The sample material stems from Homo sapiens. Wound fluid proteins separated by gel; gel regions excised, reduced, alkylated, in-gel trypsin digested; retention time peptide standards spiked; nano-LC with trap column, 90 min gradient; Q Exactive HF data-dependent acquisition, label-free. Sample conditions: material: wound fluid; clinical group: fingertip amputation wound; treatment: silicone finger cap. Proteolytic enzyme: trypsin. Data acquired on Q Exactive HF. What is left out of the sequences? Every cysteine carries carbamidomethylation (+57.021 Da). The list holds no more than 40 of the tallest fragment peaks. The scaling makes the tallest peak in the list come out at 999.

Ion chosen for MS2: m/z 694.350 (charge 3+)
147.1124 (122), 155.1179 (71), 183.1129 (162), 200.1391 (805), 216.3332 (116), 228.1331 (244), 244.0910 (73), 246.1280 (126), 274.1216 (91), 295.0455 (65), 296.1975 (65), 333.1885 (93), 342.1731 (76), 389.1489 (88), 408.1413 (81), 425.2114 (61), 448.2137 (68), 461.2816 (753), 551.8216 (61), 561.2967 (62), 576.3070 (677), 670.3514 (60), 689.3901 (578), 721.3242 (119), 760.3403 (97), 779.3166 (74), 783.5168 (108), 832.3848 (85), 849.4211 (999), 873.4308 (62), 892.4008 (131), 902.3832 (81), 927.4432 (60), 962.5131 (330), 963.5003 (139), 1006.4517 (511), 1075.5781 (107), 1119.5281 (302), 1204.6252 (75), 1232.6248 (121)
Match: NLNEKDYELLCLDGTRK
Est. probability: 90%
Matched intensity: 80% | Bonds covered: 10 of 16 | Precursor neutral mass: 2080.028 Da | Order taken from the database: N1-L2, E4-Y7, G14-R16
Ion assignments:
- y(1), 147.1124
- a(2), 200.1391
- b(2), 228.1331
- int. NE, 244.0910
- int. LC-CO, 246.1280
- int. LC, 274.1216
- b(3), 342.1731
- int. CLD, 389.1489
- int. DYE, 408.1413
- y(7)(2+), 425.2114
- y(4), 461.2816
- y(5), 576.3070
- y(6), 689.3901
- y(7)-NH3, 832.3848
- y(7), 849.4211
- y(15)(2+), 927.4432
- y(8), 962.5131
- b(8), 1006.4517
- y(9), 1075.5781
- b(9), 1119.5281
- y(10), 1204.6252
- b(10), 1232.6248